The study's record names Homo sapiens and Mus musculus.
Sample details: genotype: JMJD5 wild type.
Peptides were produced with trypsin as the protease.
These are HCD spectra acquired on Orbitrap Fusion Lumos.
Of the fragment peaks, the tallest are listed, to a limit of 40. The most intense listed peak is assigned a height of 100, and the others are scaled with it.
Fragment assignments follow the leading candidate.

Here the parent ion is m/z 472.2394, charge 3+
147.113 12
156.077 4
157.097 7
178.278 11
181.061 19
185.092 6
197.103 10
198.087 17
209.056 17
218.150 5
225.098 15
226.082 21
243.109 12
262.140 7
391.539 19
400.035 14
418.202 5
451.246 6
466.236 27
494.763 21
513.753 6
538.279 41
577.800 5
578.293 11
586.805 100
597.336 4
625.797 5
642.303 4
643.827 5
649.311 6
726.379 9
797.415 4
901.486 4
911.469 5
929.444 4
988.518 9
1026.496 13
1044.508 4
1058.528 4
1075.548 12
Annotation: y1 at 147.113, y2 at 262.140, y8 at 901.486, y8++ at 451.246, y9 at 988.518, y9++ at 494.763, y10 at 1075.548, y10++ at 538.279, y11++ at 586.805, y11+++ at 391.539, y12++ at 643.827, b2 at 243.109, b9 at 911.469, y10-NH3 at 1058.528, y11-H2O++ at 577.800, y11-NH3++ at 578.293, b2-H2O at 225.098, b2-NH3 at 226.082, b12-H2O++ at 625.797, parent-H2O+++ at 466.236, internal-PS-CO at 157.097, internal-PS at 185.092
Proposed sequence: QNPSSGARLNQDK (99%)
Mods: none; Chemical formula: C56H95N21O22; Theoretical neutral mass: 1413.6961 Da; Mass error: +0.2 ppm; Explained intensity: 70%; From protein: Junctophilin-1 (JPH1, Q9HDC5); Residues: 486-498; Protein's organism: Homo sapiens; Order not fixed by the main ion series: G6-L9, N10-Q11